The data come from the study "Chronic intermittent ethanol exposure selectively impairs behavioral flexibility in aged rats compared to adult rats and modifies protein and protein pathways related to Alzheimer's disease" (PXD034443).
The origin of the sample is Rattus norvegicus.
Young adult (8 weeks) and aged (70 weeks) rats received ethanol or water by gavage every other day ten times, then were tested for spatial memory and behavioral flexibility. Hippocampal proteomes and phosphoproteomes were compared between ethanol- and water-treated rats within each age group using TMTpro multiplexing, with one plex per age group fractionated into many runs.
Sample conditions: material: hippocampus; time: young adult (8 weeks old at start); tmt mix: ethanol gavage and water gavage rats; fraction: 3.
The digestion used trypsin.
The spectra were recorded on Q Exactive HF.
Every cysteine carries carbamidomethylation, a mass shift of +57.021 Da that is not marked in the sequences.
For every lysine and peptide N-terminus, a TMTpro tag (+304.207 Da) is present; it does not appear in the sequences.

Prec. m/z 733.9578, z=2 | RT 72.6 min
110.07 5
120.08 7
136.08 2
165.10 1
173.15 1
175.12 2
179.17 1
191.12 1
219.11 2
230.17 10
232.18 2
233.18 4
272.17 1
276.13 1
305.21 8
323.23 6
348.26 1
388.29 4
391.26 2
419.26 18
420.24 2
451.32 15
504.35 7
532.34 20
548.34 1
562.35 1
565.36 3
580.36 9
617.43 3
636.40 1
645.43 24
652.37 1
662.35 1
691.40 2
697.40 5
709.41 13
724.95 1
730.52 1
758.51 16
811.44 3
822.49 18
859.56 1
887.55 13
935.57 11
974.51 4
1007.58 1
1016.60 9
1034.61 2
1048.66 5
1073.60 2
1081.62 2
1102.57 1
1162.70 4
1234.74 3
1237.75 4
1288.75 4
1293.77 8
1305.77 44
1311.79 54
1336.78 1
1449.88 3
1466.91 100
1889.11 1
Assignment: NIILEEK
Conf.: weak, 60%
Next best: NILLEEK (very weak, 10%); NLLLEEK (very weak, 10%); NLILEEK (very weak, 10%)
I/L variants: identical fragment masses.
What each peak is (best match): 451.32 y(1), 580.36 y(2), 709.41 y(3), 822.49 y(4), 935.57 y(5), 1048.66 y(6), 419.26 b(1), 532.34 b(2), 645.43 b(3), 758.51 b(4), 887.55 b(5), 1016.60 b(6), 562.35 y(2)-H2O, 691.40 y(3)-H2O, 391.26 a(1), 504.35 a(2), 617.43 a(3), 730.52 a(4), 859.56 a(5), 724.95 parent-H2O²⁺, 1466.91 parent, 305.21 intact tag